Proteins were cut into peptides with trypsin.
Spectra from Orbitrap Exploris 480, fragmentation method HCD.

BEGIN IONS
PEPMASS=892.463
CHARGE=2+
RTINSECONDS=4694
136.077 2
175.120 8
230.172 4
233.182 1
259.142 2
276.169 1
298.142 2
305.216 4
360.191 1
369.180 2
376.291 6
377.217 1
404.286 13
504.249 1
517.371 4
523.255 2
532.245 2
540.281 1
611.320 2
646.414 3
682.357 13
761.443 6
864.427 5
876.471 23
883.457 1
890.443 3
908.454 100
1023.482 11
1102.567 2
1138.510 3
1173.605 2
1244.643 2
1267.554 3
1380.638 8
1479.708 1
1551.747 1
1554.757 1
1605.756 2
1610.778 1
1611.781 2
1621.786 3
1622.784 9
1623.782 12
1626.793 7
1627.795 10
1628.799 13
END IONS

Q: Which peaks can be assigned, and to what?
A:
175.120 → y1
276.169 → y2
377.217 → y3
540.281 → y4
611.320 → y5
682.357 → y6
908.454 → y8
1023.482 → y9
1138.510 → y10
1267.554 → y11
1380.638 → y12
404.286 → b1
517.371 → b2
646.414 → b3
761.443 → b4
876.471 → b5
1102.567 → b7
1173.605 → b8
1244.643 → b9
259.142 → y2-NH3
360.191 → y3-NH3
523.255 → y4-NH3
890.443 → y8-H2O
376.291 → a1
883.457 → prec-H2O^2
298.142 → int(PEA)
369.180 → int(PEAA)
532.245 → int(PEAAY)
136.077 → Imm-Y
305.216 → cleaved tag

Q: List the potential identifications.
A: (+304.21)-VLEDDPEAAYTTR
Confidence in the match: very strong, 99%
Also possible: n/a

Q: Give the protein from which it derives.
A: Ephrin type-A receptor 3 (Epha3, P29319), residues 770 to 782 (shared; other genes: 2).